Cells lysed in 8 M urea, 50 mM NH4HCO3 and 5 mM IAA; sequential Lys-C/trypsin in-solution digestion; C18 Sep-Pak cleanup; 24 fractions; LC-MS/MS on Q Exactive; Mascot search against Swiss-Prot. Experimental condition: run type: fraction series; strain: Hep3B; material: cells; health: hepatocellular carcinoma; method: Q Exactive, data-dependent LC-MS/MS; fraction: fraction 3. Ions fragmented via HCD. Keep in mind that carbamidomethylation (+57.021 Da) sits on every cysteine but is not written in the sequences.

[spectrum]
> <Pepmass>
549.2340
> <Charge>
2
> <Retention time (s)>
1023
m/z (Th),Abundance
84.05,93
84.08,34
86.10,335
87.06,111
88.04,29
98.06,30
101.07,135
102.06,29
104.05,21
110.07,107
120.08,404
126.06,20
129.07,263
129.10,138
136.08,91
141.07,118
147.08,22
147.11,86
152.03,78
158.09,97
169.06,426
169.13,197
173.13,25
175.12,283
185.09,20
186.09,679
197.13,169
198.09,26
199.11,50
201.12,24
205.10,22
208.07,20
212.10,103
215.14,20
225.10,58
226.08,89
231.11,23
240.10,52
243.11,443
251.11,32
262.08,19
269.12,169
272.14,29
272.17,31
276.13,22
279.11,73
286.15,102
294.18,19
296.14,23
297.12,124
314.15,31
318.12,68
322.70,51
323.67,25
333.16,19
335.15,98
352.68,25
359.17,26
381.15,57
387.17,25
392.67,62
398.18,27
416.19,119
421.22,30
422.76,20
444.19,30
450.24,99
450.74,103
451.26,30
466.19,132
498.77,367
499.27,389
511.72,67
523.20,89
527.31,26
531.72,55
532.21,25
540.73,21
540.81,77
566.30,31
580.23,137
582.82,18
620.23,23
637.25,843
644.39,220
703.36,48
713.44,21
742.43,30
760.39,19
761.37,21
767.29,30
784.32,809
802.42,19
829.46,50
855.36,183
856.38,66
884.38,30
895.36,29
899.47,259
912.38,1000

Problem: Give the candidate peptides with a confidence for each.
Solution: {"GQGAFGNMCR": 0.99}

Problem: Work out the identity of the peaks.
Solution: {"912.38": "y8", "637.25": "y5", "784.32": "y6", "186.09": "b2", "243.11": "b3", "169.06": "b2-NH3", "120.08": "immonium F", "175.12": "y1", "129.07": "internal GA", "855.36": "y7", "580.23": "y4", "101.07": "immonium Q", "466.19": "y3", "297.12": "b4-NH3", "87.06": "immonium N", "286.15": "a4", "335.15": "y2", "158.09": "a2", "84.05": "immonium Q-NH3", "226.08": "b3-NH3", "318.12": "y2-NH3", "392.67": "y6++", "225.10": "b3-H2O", "314.15": "b4", "767.29": "y6-NH3", "444.19": "b5-NH3", "895.36": "y8-NH3", "620.23": "y5-NH3", "296.14": "b4-H2O", "276.13": "internal GAF", "205.10": "internal FG", "104.05": "immonium M", "333.16": "internal GAFG"}

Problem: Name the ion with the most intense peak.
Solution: m/z 912.38 is y8: the last 8 residues (GAFGNMCR), charge 1+.

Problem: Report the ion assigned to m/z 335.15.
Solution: m/z 335.15 corresponds to y2, i.e. the last 2 residues (CR), charge 1+.

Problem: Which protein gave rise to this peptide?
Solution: Large ribosomal subunit protein uL4 (RPL4, P36578), residues 88 to 97.

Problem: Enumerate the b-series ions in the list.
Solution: b2, b3 and b4.